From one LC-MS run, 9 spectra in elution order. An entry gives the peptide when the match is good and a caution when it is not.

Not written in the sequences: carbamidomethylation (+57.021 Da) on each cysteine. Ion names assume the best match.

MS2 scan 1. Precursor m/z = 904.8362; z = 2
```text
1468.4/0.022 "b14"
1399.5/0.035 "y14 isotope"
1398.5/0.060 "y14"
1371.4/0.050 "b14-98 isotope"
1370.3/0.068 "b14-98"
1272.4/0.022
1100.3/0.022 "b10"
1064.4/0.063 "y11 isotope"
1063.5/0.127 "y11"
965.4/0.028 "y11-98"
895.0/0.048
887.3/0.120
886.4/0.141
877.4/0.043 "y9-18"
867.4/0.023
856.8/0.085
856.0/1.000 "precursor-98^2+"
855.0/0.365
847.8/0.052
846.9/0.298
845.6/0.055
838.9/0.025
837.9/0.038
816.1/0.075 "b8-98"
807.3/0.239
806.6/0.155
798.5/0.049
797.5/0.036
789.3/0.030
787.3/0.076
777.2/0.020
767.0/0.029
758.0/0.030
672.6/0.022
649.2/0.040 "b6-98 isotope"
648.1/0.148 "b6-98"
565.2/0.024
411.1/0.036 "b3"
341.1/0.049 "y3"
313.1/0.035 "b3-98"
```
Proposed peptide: SRS[Phospho]PGT[Phospho]PAGEGSGS[Phospho]PPK (low); S[Phospho]RSPGT[Phospho]PAGEGSGS[Phospho]PPK (very low); SRS[Phospho]PGT[Phospho]PAGEGS[Phospho]GSPPK (very low)
Same sequence; the site is what is uncertain.

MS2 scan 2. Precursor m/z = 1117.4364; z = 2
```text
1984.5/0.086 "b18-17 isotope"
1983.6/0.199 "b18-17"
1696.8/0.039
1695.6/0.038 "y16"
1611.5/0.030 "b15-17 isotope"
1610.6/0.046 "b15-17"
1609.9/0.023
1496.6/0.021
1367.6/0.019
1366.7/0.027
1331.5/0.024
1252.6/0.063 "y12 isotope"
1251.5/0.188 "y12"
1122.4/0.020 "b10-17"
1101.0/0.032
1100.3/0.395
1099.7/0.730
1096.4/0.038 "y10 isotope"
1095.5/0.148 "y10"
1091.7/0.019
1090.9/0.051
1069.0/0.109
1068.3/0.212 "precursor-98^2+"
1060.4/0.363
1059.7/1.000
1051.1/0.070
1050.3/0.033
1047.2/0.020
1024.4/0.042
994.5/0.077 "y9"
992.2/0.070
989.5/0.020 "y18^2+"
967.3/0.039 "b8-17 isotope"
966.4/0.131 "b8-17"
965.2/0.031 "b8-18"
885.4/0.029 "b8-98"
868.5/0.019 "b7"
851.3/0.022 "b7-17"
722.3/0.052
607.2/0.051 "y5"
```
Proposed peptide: QKS[Phospho]DAEEDGVTGSQDEEDSK (fairly high)

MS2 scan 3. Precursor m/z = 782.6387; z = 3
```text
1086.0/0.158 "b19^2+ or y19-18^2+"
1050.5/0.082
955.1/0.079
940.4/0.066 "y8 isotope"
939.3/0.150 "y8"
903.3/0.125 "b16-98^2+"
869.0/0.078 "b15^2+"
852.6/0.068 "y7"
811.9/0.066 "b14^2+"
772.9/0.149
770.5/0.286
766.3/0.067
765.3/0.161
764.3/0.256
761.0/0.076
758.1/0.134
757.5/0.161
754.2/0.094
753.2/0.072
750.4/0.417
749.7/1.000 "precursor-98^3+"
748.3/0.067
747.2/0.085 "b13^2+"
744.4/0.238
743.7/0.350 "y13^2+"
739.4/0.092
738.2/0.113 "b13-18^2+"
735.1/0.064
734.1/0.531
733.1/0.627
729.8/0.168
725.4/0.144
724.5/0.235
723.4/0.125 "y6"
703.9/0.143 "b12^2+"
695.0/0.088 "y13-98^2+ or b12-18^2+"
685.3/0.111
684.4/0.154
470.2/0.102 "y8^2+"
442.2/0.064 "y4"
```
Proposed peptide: RAS[Phospho]YDSVEDSSESENS[Phospho]PVAR via the M+1 peak (low); RASYDS[Phospho]VEDSSESENS[Phospho]PVAR via the M+1 peak (very low); RASY[Phospho]DSVEDSSESENS[Phospho]PVAR via the M+1 peak (very low); RASYDSVEDS[Phospho]SESENS[Phospho]PVAR via the M+1 peak (very low)
Same sequence; the site is what is uncertain.

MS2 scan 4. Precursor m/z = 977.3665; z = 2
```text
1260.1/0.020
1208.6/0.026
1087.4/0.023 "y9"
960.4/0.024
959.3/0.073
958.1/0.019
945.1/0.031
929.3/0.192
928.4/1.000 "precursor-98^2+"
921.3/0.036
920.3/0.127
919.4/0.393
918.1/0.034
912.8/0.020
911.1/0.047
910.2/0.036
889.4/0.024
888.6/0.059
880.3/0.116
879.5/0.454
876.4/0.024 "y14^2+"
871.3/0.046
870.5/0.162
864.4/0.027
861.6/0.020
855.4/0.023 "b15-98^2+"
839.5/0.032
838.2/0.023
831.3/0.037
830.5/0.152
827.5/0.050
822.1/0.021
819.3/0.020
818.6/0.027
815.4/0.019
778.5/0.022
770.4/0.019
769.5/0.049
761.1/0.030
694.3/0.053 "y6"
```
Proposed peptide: SDDS[Phospho]KSS[Phospho]S[Phospho]PEPVTHLK (very low); SDDS[Phospho]KS[Phospho]SS[Phospho]PEPVTHLK (very low); SDDSKS[Phospho]S[Phospho]S[Phospho]PEPVTHLK (very low)
Same sequence; the site is what is uncertain.

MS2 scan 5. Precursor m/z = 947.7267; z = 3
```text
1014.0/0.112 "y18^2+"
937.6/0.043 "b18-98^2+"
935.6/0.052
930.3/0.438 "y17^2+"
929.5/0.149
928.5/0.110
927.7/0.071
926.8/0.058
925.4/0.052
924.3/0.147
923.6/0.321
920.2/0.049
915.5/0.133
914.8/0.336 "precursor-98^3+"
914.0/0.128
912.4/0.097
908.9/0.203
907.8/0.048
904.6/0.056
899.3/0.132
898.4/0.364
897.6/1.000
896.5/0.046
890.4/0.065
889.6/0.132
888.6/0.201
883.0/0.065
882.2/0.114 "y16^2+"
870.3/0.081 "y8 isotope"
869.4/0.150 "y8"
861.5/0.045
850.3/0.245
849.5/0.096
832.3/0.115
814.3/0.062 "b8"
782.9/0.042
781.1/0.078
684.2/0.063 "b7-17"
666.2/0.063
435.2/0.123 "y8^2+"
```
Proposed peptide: DQPDGTSLS[Phospho]PAQS[Phospho]PSQSQPPAACTPR via the M+1 peak (very low); DQPDGTSLS[Phospho]PAQSPSQS[Phospho]QPPAACTPR via the M+1 peak (very low); DPTRSPEEDITTEGGGGSEGEM[Oxidation]MDAEK (very low); DQPDGTSLS[Phospho]PAQSPS[Phospho]QSQPPAACTPR via the M+1 peak (very low)

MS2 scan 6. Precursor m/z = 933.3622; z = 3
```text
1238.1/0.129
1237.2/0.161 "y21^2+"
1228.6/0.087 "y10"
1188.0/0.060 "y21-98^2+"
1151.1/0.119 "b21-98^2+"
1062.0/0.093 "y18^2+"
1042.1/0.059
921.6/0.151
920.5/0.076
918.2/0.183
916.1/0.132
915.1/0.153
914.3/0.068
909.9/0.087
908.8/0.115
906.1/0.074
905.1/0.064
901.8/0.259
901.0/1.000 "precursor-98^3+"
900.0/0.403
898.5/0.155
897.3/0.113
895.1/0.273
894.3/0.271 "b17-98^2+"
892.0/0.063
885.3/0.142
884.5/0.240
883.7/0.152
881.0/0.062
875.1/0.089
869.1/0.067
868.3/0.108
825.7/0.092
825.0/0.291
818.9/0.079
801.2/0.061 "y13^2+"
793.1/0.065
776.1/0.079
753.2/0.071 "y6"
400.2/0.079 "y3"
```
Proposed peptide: SGT[Phospho]PPRPGS[Phospho]VTNMQADECTAT[Phospho]PQR (very low); SGT[Phospho]PPRPGSVT[Phospho]NMQADECTAT[Phospho]PQR (very low); S[Phospho]GTPPRPGS[Phospho]VTNMQADECTAT[Phospho]PQR (very low); S[Phospho]GTPPRPGSVT[Phospho]NMQADECTAT[Phospho]PQR (very low)
Same sequence; the site is what is uncertain.

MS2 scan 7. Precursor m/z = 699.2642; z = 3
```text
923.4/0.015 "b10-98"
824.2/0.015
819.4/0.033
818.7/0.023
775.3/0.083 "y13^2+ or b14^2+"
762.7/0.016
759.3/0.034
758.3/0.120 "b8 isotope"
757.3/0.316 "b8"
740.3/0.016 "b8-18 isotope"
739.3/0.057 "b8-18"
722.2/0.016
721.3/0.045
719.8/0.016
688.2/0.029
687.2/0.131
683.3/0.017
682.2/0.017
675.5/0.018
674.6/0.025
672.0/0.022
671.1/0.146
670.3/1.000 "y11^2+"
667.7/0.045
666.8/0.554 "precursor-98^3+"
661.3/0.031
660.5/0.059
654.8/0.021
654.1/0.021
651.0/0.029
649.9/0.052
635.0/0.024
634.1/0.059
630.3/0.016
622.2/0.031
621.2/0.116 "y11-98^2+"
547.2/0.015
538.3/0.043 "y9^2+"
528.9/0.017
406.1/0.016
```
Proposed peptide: MGPSSSPIPS[Phospho]PS[Phospho]PS[Phospho]PTDSK (low); MGPSSSPIPS[Phospho]PS[Phospho]PSPTDS[Phospho]K (very low); MGPSSSPIPS[Phospho]PS[Phospho]PSPT[Phospho]DSK (very low); MGPSSSPIPS[Phospho]PSPS[Phospho]PTDS[Phospho]K (very low)
Same sequence; the site is what is uncertain.

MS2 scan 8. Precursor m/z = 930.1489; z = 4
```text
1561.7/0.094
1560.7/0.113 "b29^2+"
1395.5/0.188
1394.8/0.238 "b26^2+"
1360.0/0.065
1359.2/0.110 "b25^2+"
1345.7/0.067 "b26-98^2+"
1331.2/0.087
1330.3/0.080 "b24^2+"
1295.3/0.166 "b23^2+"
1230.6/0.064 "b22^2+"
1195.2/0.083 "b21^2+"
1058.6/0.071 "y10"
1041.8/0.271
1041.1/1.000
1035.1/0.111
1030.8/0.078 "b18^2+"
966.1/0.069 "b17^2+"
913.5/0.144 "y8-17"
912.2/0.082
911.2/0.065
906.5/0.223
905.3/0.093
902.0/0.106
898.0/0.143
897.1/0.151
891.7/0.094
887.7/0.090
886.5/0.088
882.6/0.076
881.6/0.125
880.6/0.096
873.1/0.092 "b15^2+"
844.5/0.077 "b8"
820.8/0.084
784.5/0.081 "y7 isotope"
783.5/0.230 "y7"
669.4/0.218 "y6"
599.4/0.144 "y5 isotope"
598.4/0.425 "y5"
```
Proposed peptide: GVNFAEEPMRSDS[Phospho]EN[Deamidated]GEEEEAAEAGAFNAPVINR (medium); GVN[Deamidated]FAEEPMRSDS[Phospho]ENGEEEEAAEAGAFNAPVINR (very low)

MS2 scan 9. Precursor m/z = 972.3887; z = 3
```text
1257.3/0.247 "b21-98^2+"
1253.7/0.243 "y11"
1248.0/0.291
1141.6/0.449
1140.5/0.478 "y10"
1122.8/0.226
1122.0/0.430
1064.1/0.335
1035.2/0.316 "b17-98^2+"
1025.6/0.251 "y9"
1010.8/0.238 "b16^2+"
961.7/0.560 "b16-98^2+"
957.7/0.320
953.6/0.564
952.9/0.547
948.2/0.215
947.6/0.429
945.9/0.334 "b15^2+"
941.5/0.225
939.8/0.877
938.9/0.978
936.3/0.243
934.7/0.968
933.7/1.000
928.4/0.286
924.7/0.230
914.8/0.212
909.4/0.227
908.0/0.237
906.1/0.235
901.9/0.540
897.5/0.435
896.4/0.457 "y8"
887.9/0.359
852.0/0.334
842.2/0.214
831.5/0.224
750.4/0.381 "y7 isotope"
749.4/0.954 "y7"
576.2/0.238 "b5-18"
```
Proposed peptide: ESETFS[Phospho]DS[Phospho]S[Phospho]PIEIIDEFPTFVSAK (very low); ES[Phospho]ETFSDS[Phospho]S[Phospho]PIEIIDEFPTFVSAK (very low); ES[Phospho]ETFS[Phospho]DSS[Phospho]PIEIIDEFPTFVSAK (very low); ESET[Phospho]FSDS[Phospho]S[Phospho]PIEIIDEFPTFVSAK (very low)
Same sequence; the site is what is uncertain.

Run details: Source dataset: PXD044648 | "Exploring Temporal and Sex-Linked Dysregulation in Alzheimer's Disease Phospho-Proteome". Organism(s): Mus musculus. Hippocampus lysed in 2% SDS with protease/phosphatase inhibitors, FASP digestion with LysC/trypsin, C18 desalting, TiO2 phosphopeptide enrichment; 300 ng injected, randomized; NanoAcquity UPLC with Orbitrap Elite LC-MS/MS. Conditions of this sample: material: hippocampus; time: 9 months of age; extract: TiO2-enriched phosphopeptides. Protease: trypsin. Run on LTQ Orbitrap Elite, fragmented with CID. MS2 resolution: low (0.5 m/z tolerance).